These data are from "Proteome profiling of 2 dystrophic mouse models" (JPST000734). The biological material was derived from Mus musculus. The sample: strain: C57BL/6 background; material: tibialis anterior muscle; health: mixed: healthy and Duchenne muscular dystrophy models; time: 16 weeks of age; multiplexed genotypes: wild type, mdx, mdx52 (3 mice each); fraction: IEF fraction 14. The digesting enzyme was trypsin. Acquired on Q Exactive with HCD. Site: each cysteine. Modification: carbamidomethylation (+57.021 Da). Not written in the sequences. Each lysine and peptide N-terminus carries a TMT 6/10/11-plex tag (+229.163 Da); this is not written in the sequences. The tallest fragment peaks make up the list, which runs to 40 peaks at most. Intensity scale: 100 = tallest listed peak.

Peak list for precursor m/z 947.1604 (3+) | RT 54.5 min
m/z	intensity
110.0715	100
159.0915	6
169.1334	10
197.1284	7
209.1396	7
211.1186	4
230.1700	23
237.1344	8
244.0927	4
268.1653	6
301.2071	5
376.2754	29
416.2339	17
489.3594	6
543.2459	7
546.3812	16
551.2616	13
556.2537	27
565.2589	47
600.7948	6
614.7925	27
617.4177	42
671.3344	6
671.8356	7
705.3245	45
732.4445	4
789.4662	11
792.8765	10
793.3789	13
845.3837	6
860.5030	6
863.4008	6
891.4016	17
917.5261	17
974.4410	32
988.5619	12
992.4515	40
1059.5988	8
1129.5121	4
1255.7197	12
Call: ADSSDWTHVLQDPVAAGAGDAGLK (99%)
Formula: C118[13C]8H197N31[15N]2O41; Monoisotopic mass: 2838.4554 Da; Precursor mass error: +1.4 ppm; Cleavages seen: 19 of 23; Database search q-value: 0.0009; From protein: Junctional sarcoplasmic reticulum protein 1 (Jsrp1, Q3MI48); Position in protein: 45-68; Taxon: Mus musculus; Neutral mass: 2838.459 Da; Order taken from the database: S3-D5, Q11-D12, P13-V14
Explained peaks:
- 110.0715: immonium H
- 565.2589: b8 2+
- 705.3245: b5
- 617.4177: y4
- 992.4515: b7
- 974.4410: b7-H2O
- 376.2754: y1
- 556.2537: b8-H2O 2+
- 614.7925: b9 2+
- 230.1700: intact tag
- 891.4016: b6
- 917.5261: y8
- 416.2339: b2
- 546.3812: y3
- 793.3789: b12 2+ isotope
- 988.5619: y9
- 1255.7197: y12
- 789.4662: y6
- 792.8765: b12 2+
- 169.1334: PV-CO internal
- 1059.5988: y10
- 237.1344: HV internal
- 209.1396: HV-CO internal
- 671.8356: b10 2+ isotope
- 197.1284: PV internal
- 671.3344: b10 2+
- 489.3594: y2
- 268.1653: PVA internal
- 159.0915: immonium W
- 860.5030: y7
- 301.2071: b1
- 732.4445: y5
- 1129.5121: b8
- 244.0927: QD internal